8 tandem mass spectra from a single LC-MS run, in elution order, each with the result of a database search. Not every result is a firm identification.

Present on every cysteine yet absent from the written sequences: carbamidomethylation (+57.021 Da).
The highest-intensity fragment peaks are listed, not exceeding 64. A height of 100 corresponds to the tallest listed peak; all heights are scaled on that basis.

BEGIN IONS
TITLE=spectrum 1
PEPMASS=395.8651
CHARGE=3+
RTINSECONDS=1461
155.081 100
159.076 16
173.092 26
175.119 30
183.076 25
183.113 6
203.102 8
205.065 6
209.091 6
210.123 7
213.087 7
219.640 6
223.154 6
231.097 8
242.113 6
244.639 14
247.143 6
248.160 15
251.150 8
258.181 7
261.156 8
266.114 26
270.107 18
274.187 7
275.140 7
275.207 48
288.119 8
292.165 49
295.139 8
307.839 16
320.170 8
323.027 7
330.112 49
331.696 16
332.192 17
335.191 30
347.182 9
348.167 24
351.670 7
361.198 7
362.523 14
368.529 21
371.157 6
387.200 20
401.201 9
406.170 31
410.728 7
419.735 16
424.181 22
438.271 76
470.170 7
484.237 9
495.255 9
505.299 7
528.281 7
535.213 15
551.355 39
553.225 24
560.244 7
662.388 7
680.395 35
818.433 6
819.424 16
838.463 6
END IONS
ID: no confident match

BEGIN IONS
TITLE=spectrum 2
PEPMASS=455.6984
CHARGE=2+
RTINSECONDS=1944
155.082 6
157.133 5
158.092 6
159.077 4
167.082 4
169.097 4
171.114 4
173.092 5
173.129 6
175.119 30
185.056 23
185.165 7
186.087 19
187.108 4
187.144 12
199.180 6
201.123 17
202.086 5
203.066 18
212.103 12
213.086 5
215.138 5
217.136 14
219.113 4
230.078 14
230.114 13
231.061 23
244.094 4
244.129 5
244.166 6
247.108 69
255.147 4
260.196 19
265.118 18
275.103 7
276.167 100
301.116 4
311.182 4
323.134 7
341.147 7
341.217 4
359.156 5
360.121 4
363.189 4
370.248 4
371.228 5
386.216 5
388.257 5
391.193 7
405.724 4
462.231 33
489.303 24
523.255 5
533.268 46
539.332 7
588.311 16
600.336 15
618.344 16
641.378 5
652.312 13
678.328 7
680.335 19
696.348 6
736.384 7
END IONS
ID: DDFAADTR
Conf.: good, 95%
Intensity explained: 37% | Order not fixed by the main ion series: none
Annotation: 276.167: y(2) | 533.268: y(5) | 462.231: y(4) | 175.119: y(1) | 231.061: b(2) | 680.335: y(6) | 203.066: a(2) | 391.193: y(3) | 158.092: y(1)-NH3 | 359.156: int. AADT | 360.121: b(3)-H2O

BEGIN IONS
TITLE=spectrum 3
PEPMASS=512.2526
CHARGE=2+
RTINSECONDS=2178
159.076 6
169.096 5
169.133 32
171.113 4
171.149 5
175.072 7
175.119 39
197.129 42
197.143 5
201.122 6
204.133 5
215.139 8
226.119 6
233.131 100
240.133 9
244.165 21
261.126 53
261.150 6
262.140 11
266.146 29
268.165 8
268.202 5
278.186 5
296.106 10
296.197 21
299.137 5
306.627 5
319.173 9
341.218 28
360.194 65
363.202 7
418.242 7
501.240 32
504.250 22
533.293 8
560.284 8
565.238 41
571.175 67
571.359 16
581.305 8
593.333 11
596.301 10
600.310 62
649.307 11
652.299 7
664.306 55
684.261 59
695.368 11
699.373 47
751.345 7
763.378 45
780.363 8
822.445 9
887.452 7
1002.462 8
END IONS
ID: not identified

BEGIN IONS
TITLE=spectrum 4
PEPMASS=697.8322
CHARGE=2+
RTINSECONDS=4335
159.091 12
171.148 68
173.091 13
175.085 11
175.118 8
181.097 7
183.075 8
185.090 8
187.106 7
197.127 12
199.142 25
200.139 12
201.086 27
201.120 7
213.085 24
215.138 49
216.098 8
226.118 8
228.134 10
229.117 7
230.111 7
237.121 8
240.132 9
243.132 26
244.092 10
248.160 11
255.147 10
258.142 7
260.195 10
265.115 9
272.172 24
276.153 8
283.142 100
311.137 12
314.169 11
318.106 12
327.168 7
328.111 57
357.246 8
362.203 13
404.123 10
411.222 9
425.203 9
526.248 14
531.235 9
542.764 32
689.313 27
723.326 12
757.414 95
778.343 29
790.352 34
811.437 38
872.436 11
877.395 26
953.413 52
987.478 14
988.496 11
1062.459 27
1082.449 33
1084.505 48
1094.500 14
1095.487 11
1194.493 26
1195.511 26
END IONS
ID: unknown

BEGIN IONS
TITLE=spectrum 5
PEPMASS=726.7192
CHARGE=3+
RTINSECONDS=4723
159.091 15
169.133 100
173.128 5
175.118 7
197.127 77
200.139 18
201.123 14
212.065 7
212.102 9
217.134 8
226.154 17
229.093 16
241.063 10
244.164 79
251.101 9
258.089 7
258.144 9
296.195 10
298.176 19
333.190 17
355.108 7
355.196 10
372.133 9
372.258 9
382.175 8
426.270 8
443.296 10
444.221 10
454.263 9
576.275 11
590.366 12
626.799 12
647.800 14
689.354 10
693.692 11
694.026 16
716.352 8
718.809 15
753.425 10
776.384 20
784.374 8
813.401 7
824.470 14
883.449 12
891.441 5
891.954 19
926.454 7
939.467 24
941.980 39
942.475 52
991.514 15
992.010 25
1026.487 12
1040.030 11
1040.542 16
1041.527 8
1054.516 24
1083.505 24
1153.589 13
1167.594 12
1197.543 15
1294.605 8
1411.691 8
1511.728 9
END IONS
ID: none found

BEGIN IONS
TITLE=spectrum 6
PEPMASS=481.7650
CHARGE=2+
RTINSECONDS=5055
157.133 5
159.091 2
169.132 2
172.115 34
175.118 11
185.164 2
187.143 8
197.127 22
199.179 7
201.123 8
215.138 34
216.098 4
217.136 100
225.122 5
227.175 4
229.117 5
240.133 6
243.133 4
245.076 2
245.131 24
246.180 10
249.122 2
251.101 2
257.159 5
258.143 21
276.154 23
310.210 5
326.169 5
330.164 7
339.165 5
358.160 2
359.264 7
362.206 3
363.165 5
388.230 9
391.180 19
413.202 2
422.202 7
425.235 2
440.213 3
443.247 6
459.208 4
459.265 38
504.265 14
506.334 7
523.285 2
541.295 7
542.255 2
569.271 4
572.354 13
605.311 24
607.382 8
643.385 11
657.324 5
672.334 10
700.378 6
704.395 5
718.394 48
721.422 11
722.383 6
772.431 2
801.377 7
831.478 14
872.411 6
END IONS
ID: MLLTLEDK
Conf.: fair, 70%
Not ruled out: MLLTLDEK (speculative, 15%)
These differ by one swap of neighbours.
Annotation for the leading candidate: 217.136: a(2) | 718.394: y(6) | 459.265: b(4) | 215.138: int. LT | 605.311: y(5) | 245.131: b(2) | 197.127: int. LT-H2O | 391.180: y(3) | 831.478: y(7) | 504.265: y(4) | 187.143: int. LT-CO | 199.179: int. LL-CO | 700.378: y(6)-H2O | 225.122: int. LE-H2O | 459.208: int. TLED | 227.175: int. LL | 243.133: int. LE | 358.160: int. LED | 245.076: int. ED

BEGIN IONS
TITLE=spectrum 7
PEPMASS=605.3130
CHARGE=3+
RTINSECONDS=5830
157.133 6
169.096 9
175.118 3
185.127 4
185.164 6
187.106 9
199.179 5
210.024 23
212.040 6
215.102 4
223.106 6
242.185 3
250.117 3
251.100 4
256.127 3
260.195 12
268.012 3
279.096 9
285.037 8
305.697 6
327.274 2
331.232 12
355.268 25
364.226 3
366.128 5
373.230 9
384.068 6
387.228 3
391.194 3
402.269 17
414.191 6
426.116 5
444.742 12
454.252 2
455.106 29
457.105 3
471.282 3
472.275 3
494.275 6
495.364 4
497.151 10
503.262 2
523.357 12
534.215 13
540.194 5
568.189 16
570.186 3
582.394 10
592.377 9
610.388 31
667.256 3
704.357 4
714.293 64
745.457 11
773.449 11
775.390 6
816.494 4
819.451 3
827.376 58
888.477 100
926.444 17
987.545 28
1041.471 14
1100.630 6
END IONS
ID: no confident match

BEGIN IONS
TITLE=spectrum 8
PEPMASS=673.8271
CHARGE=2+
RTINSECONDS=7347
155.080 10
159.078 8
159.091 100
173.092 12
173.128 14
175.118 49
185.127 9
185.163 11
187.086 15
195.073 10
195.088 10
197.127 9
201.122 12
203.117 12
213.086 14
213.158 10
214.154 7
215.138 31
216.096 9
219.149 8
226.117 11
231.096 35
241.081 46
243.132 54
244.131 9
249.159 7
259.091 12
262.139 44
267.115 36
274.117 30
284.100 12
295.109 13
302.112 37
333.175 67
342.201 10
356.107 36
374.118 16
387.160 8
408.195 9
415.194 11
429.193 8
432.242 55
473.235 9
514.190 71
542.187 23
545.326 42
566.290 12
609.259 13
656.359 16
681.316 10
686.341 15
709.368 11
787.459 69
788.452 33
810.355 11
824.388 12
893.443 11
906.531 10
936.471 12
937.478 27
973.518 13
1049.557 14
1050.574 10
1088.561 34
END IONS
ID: EEDWIELVADK
Conf.: firm, 98%
Intensity explained: 58% | Order not fixed by the main ion series: I5-E6, D10-K11
Annotation: 159.091: imm(W) | 787.459: y(7) | 333.175: y(3) | 432.242: y(4) | 243.132: int. IE | 241.081: b(2)-H2O | 262.139: y(2) | 545.326: y(5) | 302.112: int. DW | 356.107: b(3)-H2O | 231.096: a(2) | 1088.561: y(9) | 215.138: int. IE-CO | 274.117: int. DW-CO | 542.187: b(4)-H2O | 656.359: y(6)-H2O | 374.118: b(3) | 973.518: y(8) | 259.091: b(2) | 185.163: int. LV-CO | 415.194: int. DWI | 213.158: int. LV | 342.201: int. ELV | 244.131: y(2)-H2O

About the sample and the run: Enzyme: trypsin. Mass spectrometer used: Q Exactive.